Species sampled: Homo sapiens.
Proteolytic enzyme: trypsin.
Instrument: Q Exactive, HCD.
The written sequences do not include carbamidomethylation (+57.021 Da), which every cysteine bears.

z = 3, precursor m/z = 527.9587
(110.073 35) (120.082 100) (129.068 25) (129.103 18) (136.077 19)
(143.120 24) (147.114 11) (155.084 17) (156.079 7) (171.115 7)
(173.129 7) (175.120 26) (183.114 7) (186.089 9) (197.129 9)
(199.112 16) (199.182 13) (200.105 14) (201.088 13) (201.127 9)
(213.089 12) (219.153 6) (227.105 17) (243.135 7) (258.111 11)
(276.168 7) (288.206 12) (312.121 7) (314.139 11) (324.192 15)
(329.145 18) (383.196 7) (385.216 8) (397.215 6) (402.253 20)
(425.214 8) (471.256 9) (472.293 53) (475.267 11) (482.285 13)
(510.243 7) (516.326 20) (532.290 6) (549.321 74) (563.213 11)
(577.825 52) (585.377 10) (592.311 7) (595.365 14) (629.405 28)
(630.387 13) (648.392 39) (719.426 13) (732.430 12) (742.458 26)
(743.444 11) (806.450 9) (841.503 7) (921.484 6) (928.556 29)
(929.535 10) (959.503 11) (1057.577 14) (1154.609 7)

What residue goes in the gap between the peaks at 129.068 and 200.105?
The match is alanine (A): gap 71.037, residue mass 71.037.

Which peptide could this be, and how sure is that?
#1 AGAEVPESVFLHLGR | 99%

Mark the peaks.
175.120: y1 | 482.285: y4 | 595.365: y5 | 841.503: y7 | 1057.577: y9 | 1154.609: y10 | 577.825: y10^2+ | 129.068: b2 | 200.105: b3 | 329.145: b4 | 258.111: int(GAE) | 110.073: H immonium | 120.082: F immonium

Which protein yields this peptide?
Tumor necrosis factor alpha-induced protein 2 (TNFAIP2, Q03169), residues 208 to 222.

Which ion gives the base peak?
The signal at m/z 120.082 corresponds to F immonium, namely the immonium ion of phenylalanine.

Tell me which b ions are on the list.
b2, b3 and b4.